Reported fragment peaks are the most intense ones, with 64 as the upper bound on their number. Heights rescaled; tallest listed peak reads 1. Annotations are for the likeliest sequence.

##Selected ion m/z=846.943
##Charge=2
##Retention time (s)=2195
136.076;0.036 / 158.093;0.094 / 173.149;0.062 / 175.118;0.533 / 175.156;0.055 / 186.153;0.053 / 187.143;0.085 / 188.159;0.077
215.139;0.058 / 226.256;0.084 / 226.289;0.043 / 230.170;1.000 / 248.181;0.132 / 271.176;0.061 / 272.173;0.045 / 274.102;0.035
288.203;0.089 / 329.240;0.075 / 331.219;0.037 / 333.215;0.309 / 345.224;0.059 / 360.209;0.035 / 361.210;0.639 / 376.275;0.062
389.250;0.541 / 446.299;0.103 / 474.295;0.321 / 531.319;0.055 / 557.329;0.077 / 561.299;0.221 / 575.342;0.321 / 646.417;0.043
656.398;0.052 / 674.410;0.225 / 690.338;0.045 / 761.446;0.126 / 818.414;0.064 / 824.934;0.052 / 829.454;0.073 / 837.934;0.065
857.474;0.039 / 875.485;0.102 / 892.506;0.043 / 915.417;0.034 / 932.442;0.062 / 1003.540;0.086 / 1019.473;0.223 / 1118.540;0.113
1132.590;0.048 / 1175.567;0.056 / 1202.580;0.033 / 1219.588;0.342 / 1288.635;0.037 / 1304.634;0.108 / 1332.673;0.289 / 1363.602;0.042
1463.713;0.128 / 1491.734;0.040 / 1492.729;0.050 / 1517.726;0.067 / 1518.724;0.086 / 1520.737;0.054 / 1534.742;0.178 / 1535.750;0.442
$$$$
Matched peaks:
y1 +R 175.12
y2 +I 288.20
y3 +T 389.25
y5 +GD 561.30
y6 +E 690.34
y8 +NQ 932.44
y9 +S 1019.47
y10 +V 1118.54
y11 +T 1219.59
y12 +I 1332.67
b1 +[TMT6plex]-M 361.21
b2 +I 474.30
b3 +T 575.34
b4 +V 674.41
b5 +S 761.45
b6 +N 875.49
b7 +Q 1003.54
b8 +E 1132.59
b10 +GD 1304.63
y1-NH3 158.09
y2-NH3 271.18
y8-NH3 915.42
b3-H2O 557.33
b4-H2O 656.40
b6-H2O 857.47
a1 333.22
a2 446.30
a4 646.42
parent-H2O++ 837.93
int IT-CO 187.14
int IT 215.14
int GDT 274.10
cleaved tag 230.17
Likeliest peptide: [TMT6plex]-MITVSNQEGDTIR
ID confidence: 99%
PTMs: a TMT 6/10/11-plex tag on the N-terminus
Matched intensity: 73%
Bonds covered: 11 of 12
Taxon: Homo sapiens
Neutral mass: 1691.871 Da

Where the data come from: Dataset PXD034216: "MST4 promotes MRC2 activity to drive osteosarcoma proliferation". The sample originates from Homo sapiens. Peptides were generated by digestion with trypsin. The fragmentation method was HCD, and the measurements were made on Orbitrap Fusion.